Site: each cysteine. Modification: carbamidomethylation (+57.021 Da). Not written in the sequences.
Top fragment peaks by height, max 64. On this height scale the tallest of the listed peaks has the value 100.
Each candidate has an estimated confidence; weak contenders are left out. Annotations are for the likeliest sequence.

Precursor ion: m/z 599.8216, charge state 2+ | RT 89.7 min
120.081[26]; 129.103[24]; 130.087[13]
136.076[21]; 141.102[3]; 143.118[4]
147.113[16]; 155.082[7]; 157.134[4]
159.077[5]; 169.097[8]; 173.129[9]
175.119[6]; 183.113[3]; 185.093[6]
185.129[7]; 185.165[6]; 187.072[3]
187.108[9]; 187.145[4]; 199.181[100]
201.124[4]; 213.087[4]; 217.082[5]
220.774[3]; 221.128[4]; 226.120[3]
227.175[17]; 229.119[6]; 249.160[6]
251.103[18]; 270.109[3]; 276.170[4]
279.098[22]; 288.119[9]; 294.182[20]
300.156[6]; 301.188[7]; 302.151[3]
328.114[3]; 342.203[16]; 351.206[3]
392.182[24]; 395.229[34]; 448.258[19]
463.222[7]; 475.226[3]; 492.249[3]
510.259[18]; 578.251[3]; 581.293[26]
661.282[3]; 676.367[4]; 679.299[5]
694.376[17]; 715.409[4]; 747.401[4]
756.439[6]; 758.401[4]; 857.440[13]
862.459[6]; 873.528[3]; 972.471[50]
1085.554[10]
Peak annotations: {"y1": 147.11, "y2": 294.18, "y3": 395.23, "y4": 510.26, "y5": 581.29, "y6": 694.38, "y7": 857.44, "y8": 972.47, "y9": 1085.55, "b2": 227.18, "b3": 342.20, "y1-18": 129.10, "y1-17": 130.09, "y2-18": 276.17, "y4-18": 492.25, "y6-18": 676.37, "a2": 199.18, "int. IA-28": 157.13, "int. AD-28": 159.08, "int. IA": 185.13, "int. AD": 187.07, "int. ID-28": 201.12, "int. DT": 217.08, "int. ID": 229.12, "int. DY-28": 251.10, "int. ADT-18": 270.11, "int. DY": 279.10, "int. ADT": 288.12, "int. IAD": 300.16, "int. IDY": 392.18, "int. DYIA": 463.22, "F immonium": 120.08, "Y immonium": 136.08}
Interpretation: IIDYIADTFK
Confidence: 99%
Explained intensity: 78%; Bonds covered: 9 of 9; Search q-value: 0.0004; Order not fixed by the main ion series: none

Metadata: Recorded for this sample: organism: Clostridium kluyveri-dominated enrichment culture; material: cell pellet; medium: mineral medium. Cleaved with trypsin. Instrument: Q Exactive, HCD.